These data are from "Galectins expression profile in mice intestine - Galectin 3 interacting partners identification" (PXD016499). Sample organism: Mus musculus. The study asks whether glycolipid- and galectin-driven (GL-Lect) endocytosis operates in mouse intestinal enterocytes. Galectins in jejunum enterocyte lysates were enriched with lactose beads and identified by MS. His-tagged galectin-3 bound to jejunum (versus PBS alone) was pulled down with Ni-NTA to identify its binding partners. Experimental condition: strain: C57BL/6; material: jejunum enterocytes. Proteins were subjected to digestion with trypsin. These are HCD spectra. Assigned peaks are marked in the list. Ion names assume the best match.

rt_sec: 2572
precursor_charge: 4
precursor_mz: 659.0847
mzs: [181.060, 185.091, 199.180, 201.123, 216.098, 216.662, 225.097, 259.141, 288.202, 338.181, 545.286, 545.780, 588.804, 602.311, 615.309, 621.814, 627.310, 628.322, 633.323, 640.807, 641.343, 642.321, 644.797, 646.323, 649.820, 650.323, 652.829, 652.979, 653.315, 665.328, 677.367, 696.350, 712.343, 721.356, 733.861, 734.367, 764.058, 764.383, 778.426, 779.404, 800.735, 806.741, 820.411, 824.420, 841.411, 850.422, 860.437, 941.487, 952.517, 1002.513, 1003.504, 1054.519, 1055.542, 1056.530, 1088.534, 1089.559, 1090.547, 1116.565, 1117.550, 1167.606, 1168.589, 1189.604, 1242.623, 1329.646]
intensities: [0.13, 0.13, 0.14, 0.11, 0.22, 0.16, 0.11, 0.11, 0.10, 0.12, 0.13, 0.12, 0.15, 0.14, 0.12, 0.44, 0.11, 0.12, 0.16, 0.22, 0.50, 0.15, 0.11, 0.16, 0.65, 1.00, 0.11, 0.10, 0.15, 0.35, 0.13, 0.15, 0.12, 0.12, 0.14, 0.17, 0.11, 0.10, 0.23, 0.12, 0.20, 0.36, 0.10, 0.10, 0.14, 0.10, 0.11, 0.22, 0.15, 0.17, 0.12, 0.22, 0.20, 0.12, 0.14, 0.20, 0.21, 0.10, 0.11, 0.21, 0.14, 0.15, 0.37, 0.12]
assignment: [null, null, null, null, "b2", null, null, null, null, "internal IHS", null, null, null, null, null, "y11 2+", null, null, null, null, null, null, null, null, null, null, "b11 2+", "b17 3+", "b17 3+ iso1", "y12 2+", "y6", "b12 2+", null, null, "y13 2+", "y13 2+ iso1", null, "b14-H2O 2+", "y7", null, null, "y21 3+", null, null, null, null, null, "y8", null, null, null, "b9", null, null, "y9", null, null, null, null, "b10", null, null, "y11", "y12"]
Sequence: SQEEERPVVIHSPGFYTGRPGYK (fairly confident)
Modified residues: none
Monoisotopic mass: 2632.3034 Da
Matched intensity: 34%
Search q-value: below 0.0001
Source protein: TNF receptor-associated factor 6 (Traf6, P70196)
Protein positions: 374-396
Species: Mus musculus
Measured neutral mass: 2632.310 Da
Order taken from the database: S1-Q2, E3-V9, P13-G14, G18-K23